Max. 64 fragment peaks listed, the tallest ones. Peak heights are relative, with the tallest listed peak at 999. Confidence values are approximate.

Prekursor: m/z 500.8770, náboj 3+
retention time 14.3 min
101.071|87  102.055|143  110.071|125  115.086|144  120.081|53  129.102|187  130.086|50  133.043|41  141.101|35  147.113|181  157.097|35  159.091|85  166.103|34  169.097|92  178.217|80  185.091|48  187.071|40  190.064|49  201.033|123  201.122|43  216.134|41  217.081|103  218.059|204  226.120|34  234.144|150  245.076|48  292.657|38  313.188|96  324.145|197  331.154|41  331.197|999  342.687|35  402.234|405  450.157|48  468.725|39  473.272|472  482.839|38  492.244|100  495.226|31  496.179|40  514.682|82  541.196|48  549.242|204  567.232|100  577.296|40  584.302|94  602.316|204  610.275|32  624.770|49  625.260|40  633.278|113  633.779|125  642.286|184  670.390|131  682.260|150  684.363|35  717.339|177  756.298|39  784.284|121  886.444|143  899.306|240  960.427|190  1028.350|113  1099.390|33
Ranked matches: {"GC[Carbamidomethyl]WHGGEDEAAPSK": "99%"}
PTMs: carbamidomethylation on C2; Chemical formula: C62H89N19O23S; Calculated monoisotopic mass: 1499.6099 Da; Explained intensity: 79%; Cleavages seen: 10 of 13; Measured neutral mass: 1499.609 Da; Termini: one end was not made by the enzyme
Peaks accounted for: Imm-E 102.06 | Imm-H 110.07 | y1-H2O 129.10 | y1-NH3 130.09 | Imm-C(cam) 133.04 | internal AP-CO 141.10 | y1 147.11 | y3-H2O(2+) 157.10 | Imm-W 159.09 | y3(2+) 166.10 | internal AP 169.10 | internal PS 185.09 | internal GE 187.07 | a2 190.06 | y2-H2O 216.13 | internal ED-CO 217.08 | b2 218.06 | y2 234.14 | internal ED 245.08 | y6-H2O(2+) 292.66 | y3-H2O 313.19 | internal WH 324.15 | y3 331.20 | y4 402.23 | b8(2+) 450.16 | y5 473.27 | b9(2+) 514.68 | b4 541.20 | y11(2+) 549.24 | y6-H2O 584.30 | y6 602.32 | y12-H2O(2+) 633.28 | y12-H2O(2+) iso1 633.78 | y12(2+) 642.29 | y7 717.34 | a7 756.30 | b7 784.28 | b8 899.31 | y10 960.43 | b9 1028.35 | b10 1099.39

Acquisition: Sample details: run type: standard; material: synthetic tryptic peptide pool. Spectra were recorded on Orbitrap Fusion ETD using HCD fragmentation. Material: synthetic peptides.